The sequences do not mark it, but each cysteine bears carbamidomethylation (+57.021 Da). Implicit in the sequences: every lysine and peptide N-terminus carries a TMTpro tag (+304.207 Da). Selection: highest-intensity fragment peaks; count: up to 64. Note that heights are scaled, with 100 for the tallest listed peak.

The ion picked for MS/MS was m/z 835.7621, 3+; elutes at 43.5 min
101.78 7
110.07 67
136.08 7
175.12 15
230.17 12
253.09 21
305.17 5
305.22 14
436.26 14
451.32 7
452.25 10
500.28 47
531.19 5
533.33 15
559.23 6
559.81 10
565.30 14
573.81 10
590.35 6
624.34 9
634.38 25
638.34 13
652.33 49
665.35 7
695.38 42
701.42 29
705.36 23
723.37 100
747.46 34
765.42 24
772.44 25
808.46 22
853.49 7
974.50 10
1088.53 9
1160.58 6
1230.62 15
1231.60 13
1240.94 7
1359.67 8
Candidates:
1) VETLHDFEAANSDELNLQR 99%
Modifications: only the fixed ones | Explained intensity: 40% | Bond coverage: 10 of 18 | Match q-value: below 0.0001 | Order not shown by the fragments: V1-E2, H5-D6, S12-D13, E14-Q18
Interpreted peaks: imm. H 110.07, y1 175.12, tag ion 305.22, b6(2+) 500.28, b2 533.33, b7(2+) 573.81, b3 634.38, b8(2+) 638.34, b4 747.46, y6 772.44, y8 974.50, y9 1088.53, y11 1230.62, y12 1359.67

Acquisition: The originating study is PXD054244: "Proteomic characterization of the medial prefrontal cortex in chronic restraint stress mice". This one is from Mus musculus. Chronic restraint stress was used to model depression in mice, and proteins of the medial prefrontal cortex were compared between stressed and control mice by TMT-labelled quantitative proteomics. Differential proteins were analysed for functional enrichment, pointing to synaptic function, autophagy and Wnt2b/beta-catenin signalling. Conditions of this sample: material: medial prefrontal cortex. The proteins were cleaved with trypsin. For these measurements the instrument was Orbitrap Fusion Lumos.